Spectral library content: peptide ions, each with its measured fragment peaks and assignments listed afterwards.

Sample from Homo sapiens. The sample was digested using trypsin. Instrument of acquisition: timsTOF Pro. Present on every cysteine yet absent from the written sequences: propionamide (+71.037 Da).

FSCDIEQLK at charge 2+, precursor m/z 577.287
207.113 8 a2
226.087 6
235.107 6 b2
238.086 6
260.205 8
270.144 6
286.117 6
290.079 19 int. CD
300.116 7
309.167 7
336.180 8
370.249 10 y3-H2O
371.192 10 int. IEQ
371.226 15 y3-NH3
375.174 6
377.117 12
388.258 28 y3
391.139 13 b3-H2O
403.161 27
409.158 7 b3
425.705 7
433.220 8
453.742 6
455.750 6
458.314 6
460.163 7
461.233 7
472.191 10
482.267 12
486.230 13
499.290 8 y4-H2O
504.216 9
514.203 11
517.302 44 y4
518.322 7
528.293 11
532.208 12 int. CDIE
533.233 6
533.320 7
533.810 7
538.346 7
549.268 7
619.250 13 b5-H2O
630.384 58 y5
631.378 23
634.208 6
640.358 6
660.265 22
685.391 6
701.285 6
745.408 95 y6
748.301 16 b6-H2O
756.322 6
799.424 20
813.466 13
814.434 6
860.377 7
893.443 9
919.456 100 y7
972.522 13
1006.489 74 y8
1017.475 6
1029.505 7
1042.554 6
Chance of being right: 0.99